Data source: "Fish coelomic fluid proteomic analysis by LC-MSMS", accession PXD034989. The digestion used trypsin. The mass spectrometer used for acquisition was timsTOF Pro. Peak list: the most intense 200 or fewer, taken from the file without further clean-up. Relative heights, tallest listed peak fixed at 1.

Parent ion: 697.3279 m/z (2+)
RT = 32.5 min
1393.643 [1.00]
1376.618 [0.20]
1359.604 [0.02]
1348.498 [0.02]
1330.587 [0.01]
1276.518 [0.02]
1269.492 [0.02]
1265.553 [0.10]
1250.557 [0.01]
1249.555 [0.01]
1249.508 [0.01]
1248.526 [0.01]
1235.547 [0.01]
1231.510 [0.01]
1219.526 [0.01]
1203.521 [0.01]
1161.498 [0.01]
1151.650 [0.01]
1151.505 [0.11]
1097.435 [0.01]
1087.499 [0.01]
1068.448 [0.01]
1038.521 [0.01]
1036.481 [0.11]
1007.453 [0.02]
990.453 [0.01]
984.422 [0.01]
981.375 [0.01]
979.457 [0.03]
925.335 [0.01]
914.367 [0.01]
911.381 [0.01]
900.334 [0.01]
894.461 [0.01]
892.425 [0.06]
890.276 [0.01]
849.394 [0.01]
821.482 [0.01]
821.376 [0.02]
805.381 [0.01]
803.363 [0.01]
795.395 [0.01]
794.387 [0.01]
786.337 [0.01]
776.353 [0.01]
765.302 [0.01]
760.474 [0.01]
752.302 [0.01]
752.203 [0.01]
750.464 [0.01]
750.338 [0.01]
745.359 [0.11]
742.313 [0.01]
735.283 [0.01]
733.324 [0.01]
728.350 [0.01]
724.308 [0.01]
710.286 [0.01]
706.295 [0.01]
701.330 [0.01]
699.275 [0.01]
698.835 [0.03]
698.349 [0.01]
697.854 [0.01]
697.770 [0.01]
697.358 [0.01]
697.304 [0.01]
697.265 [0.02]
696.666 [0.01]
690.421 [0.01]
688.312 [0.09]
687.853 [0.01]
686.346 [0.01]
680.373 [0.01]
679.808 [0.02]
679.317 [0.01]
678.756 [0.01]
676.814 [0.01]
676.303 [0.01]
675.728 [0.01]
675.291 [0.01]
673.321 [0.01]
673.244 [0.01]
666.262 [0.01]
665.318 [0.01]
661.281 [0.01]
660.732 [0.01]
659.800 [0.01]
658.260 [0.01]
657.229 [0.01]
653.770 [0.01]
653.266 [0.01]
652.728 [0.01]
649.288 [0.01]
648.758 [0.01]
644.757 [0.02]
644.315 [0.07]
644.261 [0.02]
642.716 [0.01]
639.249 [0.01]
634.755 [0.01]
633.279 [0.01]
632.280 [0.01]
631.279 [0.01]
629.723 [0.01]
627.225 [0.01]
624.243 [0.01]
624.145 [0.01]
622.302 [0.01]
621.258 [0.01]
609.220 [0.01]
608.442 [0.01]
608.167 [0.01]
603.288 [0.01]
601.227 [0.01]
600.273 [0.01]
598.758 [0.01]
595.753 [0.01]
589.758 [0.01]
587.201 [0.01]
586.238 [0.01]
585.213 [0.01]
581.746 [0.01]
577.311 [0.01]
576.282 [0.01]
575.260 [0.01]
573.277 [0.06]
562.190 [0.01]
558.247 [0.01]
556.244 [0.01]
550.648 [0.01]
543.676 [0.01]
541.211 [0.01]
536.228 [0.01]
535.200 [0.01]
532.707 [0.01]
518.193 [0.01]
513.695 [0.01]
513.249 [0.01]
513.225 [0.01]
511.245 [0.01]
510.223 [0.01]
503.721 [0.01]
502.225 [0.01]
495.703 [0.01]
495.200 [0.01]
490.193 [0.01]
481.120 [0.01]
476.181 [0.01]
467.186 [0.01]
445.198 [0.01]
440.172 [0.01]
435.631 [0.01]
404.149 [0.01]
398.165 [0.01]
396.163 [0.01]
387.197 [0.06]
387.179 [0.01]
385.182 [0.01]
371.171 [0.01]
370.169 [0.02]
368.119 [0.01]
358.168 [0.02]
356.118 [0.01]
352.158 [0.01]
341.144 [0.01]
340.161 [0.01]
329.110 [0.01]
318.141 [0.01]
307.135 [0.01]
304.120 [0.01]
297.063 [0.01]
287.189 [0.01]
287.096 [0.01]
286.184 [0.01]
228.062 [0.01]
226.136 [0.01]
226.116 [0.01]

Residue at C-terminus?
R (arginine).

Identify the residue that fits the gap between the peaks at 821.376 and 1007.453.
The peaks are 186.077 apart, matching tryptophan (W) with residue mass 186.079.

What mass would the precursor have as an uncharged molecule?
1392.641 Da. Working: subtract the proton mass 1.00728 from the m/z, then multiply by 2.

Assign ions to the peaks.
b2-NH3	226.116
internal NDG	287.096
b3-H2O	340.161
b3-NH3	341.144
b3	358.168
y3-NH3	370.169
y3-NH3 iso1	371.171
y3	387.197
b4-NH3	398.165
b5	502.225
y4-NH3	556.244
y4	573.277
b6-H2O	631.279
y11 2+	633.279
y5	644.315
b6	649.288
y6	745.359
b7	750.338
b8-H2O	803.363
b8	821.376
y7	892.425
y8	979.457
b9	1007.453
y9	1036.481
y10	1151.505
b11	1219.526
y11-NH3	1248.526
y11	1265.553
precursor	1393.643

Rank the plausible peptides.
{"KNDGSFTAWPDR": 0.99}

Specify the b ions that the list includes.
b3, b5, b6, b7, b8, b9 and b11.